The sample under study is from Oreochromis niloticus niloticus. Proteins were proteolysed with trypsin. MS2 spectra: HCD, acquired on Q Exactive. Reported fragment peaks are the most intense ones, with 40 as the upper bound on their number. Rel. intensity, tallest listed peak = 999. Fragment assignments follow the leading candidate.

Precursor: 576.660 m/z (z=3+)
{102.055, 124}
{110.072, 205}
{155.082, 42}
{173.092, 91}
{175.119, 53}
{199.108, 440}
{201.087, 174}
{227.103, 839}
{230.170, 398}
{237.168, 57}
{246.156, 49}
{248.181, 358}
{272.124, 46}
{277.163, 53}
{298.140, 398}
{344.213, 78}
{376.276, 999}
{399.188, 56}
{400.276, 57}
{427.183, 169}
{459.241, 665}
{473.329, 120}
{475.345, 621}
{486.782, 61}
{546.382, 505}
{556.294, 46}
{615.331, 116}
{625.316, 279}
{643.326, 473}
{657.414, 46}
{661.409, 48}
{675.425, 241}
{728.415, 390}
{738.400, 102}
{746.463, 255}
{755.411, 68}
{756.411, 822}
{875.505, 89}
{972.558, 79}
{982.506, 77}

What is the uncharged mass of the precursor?
The neutral mass is 1726.958 Da, from (m/z − 1.00728) × 3.

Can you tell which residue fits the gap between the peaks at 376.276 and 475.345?
The peaks are 99.069 apart, matching valine (V) with residue mass 99.068.

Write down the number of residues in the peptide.
12 residues.

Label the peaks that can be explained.
y1 at 376.276, y2 at 475.345, y3 at 546.382, y4 at 675.425, y5 at 746.463, y6 at 875.505, y7 at 972.558, y7²⁺ at 486.782, b1 at 344.213, b2 at 459.241, b3 at 556.294, b4 at 643.326, b5 at 756.411, b7 at 982.506, y4-H2O at 657.414, b4-H2O at 625.316, b5-H2O at 738.400, a4 at 615.331, a5 at 728.415, int EA-CO at 173.092, int PE-CO at 199.108, int EA at 201.087, int PE at 227.103, int AEA at 272.124, int PEA at 298.140, int PEAE at 427.183, imm(E) at 102.055, tag ion at 230.170

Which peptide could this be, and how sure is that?
[+229.1629]-NDPSLPEAEAVK[+229.1629]
How sure: 99%